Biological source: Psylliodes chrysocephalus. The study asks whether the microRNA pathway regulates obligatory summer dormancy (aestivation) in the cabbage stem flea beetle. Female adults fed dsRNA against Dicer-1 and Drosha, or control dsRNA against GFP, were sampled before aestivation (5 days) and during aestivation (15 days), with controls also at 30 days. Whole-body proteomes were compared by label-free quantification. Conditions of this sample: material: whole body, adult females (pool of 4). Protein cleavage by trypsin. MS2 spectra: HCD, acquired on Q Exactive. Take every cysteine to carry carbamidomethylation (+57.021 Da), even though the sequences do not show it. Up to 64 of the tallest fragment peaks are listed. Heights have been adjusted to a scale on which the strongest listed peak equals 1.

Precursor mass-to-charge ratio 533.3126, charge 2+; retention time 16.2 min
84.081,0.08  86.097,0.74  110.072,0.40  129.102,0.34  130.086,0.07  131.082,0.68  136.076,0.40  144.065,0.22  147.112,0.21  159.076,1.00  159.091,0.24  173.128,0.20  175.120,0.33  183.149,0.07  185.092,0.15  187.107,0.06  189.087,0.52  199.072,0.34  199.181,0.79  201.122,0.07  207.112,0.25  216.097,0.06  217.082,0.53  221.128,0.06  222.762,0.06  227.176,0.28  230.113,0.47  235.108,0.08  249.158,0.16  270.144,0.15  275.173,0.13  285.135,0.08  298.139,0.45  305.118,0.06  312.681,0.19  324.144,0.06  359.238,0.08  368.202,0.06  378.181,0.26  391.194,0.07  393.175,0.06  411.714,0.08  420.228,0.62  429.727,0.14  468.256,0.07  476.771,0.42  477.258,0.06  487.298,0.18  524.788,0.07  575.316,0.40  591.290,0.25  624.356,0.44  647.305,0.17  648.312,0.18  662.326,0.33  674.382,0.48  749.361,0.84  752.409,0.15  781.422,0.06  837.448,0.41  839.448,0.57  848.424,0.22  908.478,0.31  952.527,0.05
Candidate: LLSQHQAIR (prob. 0.99)
Modifications: none
Molecular formula: C46H80N16O13
Calculated monoisotopic mass: 1064.6091 Da
Backbone bonds with an ion: 7 of 8
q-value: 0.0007
Neutral mass: 1064.611 Da
Peak assignments:
84.081,0.08(unknown)  86.097,0.74(immonium L/I)  110.072,0.40(immonium H)  129.102,0.34(unknown)  130.086,0.07(unknown)  131.082,0.68(unknown)  136.076,0.40(unknown)  144.065,0.22(unknown)  147.112,0.21(unknown)  159.076,1.00(unknown)  159.091,0.24(unknown)  173.128,0.20(unknown)  175.120,0.33(y1)  183.149,0.07(unknown)  185.092,0.15(unknown)  187.107,0.06(unknown)  189.087,0.52(unknown)  199.072,0.34(unknown)  199.181,0.79(a2)  201.122,0.07(unknown)  207.112,0.25(unknown)  216.097,0.06(unknown)  217.082,0.53(unknown)  221.128,0.06(unknown)  222.762,0.06(unknown)  227.176,0.28(b2)  230.113,0.47(unknown)  235.108,0.08(unknown)  249.158,0.16(unknown)  270.144,0.15(unknown)  275.173,0.13(unknown)  285.135,0.08(unknown)  298.139,0.45(unknown)  305.118,0.06(unknown)  312.681,0.19(y5²⁺)  324.144,0.06(unknown)  359.238,0.08(y3)  368.202,0.06(y6-NH3²⁺)  378.181,0.26(unknown)  391.194,0.07(unknown)  393.175,0.06(unknown)  411.714,0.08(y7-NH3²⁺)  420.228,0.62(y7²⁺)  429.727,0.14(unknown)  468.256,0.07(y8-NH3²⁺)  476.771,0.42(y8²⁺)  477.258,0.06(unknown)  487.298,0.18(y4)  524.788,0.07(unknown)  575.316,0.40(unknown)  591.290,0.25(unknown)  624.356,0.44(y5)  647.305,0.17(unknown)  648.312,0.18(unknown)  662.326,0.33(unknown)  674.382,0.48(unknown)  749.361,0.84(unknown)  752.409,0.15(y6)  781.422,0.06(unknown)  837.448,0.41(unknown)  839.448,0.57(y7)  848.424,0.22(unknown)  908.478,0.31(unknown)  952.527,0.05(y8)